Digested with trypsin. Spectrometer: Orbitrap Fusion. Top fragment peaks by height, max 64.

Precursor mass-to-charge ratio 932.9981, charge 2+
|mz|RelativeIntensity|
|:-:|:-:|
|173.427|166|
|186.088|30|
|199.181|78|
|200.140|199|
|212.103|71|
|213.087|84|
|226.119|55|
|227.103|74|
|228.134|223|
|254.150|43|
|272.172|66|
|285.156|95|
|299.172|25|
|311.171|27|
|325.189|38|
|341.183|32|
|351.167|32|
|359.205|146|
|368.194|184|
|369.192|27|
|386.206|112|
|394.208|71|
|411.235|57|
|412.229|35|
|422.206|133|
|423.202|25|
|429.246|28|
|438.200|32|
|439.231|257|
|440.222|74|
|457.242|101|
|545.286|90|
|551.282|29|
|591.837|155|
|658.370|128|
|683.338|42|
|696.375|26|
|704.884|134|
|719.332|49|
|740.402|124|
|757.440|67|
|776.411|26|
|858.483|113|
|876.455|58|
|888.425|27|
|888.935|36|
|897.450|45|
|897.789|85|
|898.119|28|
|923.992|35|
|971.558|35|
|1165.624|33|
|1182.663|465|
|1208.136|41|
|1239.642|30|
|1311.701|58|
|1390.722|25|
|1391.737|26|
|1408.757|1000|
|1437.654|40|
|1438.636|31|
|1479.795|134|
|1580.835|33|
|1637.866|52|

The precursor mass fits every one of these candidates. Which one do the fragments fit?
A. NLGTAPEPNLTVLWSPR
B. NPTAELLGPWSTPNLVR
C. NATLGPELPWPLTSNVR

Answer: A, NLGTAPEPNLTVLWSPR. b and y ions matched to peaks: 21 for A, 1 for B and 9 for C.

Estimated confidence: 99%
Peak identities:
200.140	a2
212.103	int(PN)
227.103	int(PE)
228.134	b2
272.172	y2
285.156	b3
325.189	int(PNL)
359.205	y3
368.194	b4-H2O
386.206	b4
429.246	a5
438.200	int(PEPN)
439.231	b5-H2O
457.242	b5
545.286	y4
551.282	int(PEPNL)
591.837	y10(2+)
658.370	y5
683.338	b7
696.375	y12-NH3(2+)
704.884	y12(2+)
740.402	y13(2+)
757.440	y6
858.483	y7
923.992	precursor-H2O(2+)
971.558	y8
1165.624	y10-NH3
1182.663	y10
1311.701	y11
1391.737	y12-NH3
1408.757	y12
1479.795	y13
1580.835	y14
1637.866	y15